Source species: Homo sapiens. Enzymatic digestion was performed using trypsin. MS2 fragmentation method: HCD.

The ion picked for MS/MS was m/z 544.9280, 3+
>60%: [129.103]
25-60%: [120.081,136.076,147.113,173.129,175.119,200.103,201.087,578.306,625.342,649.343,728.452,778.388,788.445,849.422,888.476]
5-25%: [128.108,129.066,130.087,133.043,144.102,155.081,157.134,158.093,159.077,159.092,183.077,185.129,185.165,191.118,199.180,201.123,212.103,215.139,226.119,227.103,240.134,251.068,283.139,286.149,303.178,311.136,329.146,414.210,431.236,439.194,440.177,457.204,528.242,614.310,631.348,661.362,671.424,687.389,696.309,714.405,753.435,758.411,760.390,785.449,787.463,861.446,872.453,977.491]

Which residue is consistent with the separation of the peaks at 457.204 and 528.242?
The match is alanine (A): gap 71.038, residue mass 71.037.

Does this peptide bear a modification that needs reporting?
No, none.

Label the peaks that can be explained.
[(175.12, "y1"), (303.18, "y2"), (431.24, "y3"), (578.31, "y4"), (649.34, "y5"), (778.39, "y6"), (849.42, "y7"), (200.10, "b2"), (457.20, "b5"), (528.24, "b6"), (158.09, "y1-17"), (286.15, "y2-17"), (414.21, "y3-17"), (183.08, "b2-17"), (311.14, "b4-17"), (439.19, "b5-18"), (440.18, "b5-17"), (329.15, "internal EAQ"), (120.08, "imm F")]

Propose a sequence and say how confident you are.
QAGAEAQGAAEAFQQR
Reliability: confident, 99%

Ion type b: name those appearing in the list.
b2, b5 and b6.

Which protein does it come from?
Villin-like protein (VILL, O15195), residues 67 to 82.

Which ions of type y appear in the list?
y1, y2, y3, y4, y5, y6 and y7.

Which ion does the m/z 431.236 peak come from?
The ion y3 gives the peak at m/z 431.236; it corresponds to the last 3 residues (QQR), charge 1+.